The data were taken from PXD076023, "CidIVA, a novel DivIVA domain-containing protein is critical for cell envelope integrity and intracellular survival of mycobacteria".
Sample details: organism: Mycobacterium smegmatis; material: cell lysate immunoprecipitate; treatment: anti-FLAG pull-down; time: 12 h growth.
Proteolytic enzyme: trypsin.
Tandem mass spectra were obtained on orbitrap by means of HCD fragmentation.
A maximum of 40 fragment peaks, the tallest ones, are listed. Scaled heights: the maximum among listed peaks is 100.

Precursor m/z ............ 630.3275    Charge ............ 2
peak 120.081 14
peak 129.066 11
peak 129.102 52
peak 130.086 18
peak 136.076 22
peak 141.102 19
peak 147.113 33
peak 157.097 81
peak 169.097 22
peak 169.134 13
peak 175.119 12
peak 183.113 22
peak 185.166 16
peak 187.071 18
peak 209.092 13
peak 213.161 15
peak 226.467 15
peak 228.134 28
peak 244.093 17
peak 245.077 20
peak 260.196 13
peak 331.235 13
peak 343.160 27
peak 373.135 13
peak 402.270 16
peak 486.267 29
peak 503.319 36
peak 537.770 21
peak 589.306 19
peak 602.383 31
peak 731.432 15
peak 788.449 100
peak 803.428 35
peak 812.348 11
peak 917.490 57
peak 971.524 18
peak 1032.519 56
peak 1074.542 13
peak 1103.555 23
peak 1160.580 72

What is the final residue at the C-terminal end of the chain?
Lysine [K].

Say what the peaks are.
129.07 int GA; 129.10 a2; 130.09 y1-NH3; 147.11 y1; 157.10 b2; 187.07 int AD; 228.13 b3; 244.09 int GAD; 245.08 int DE; 260.20 y2; 331.24 y3; 343.16 b4; 373.14 int GADE; 402.27 y4; 503.32 y5; 602.38 y6; 731.43 y7; 788.45 y8; 917.49 y9; 1032.52 y10; 1103.56 y11; 1160.58 y12

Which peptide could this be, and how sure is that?
1. VGADEGEVTAAIK (99%)

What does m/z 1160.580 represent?
The signal at m/z 1160.580 is annotated y12: the last 12 residues (GADEGEVTAAIK), charge 1+.

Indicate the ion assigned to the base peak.
m/z 788.449 = y8; the last 8 residues (GEVTAAIK), charge 1+.

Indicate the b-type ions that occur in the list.
b2, b3 and b4.